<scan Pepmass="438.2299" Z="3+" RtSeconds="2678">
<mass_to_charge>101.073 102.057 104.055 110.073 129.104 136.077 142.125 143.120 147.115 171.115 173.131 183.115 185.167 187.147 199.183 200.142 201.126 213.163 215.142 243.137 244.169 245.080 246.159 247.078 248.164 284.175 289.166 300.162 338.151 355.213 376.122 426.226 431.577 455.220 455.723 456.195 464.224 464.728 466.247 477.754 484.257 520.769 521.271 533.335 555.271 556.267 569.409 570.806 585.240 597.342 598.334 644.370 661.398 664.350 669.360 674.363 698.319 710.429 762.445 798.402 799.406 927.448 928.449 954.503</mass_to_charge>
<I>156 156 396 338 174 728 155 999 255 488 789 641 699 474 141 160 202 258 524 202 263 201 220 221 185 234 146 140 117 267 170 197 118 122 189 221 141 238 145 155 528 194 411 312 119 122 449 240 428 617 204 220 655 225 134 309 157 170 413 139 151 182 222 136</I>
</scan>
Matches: {"QVMDELLEAHK": "99%"}
Modifications: none; Intensity explained: 27%; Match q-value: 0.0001; From protein: 6-phospho-beta-glucosidase (RAK27_07060, A0AAW9JP56); Location: 422-432; Precursor neutral mass: 1311.668 Da; Order not fixed by the main ion series: Q1-M3, D4-E5
Labelled peaks:
* 147.115 = y1
* 284.175 = y2
* 355.213 = y3
* 484.257 = y4
* 597.342 = y5
* 710.429 = y6
* 954.503 = y8
* 477.754 = y8++
* 129.104 = y1-H2O
* 466.247 = y4-H2O
* 456.195 = b4-H2O
* 585.240 = b5-H2O
* 698.319 = b6-H2O
* 101.073 = a1
* 200.142 = a2
* 338.151 = int EAH
* 376.122 = int MDE
* 102.057 = immonium E
* 104.055 = immonium M
* 110.073 = immonium H

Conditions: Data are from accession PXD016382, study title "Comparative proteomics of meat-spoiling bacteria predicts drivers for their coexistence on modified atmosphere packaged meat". Experimental condition: material: bacterial cells; medium: meat simulation medium; time: exponential growth phase. The proteins underwent trypsin digestion. Measured on Q Exactive HF-X (HCD).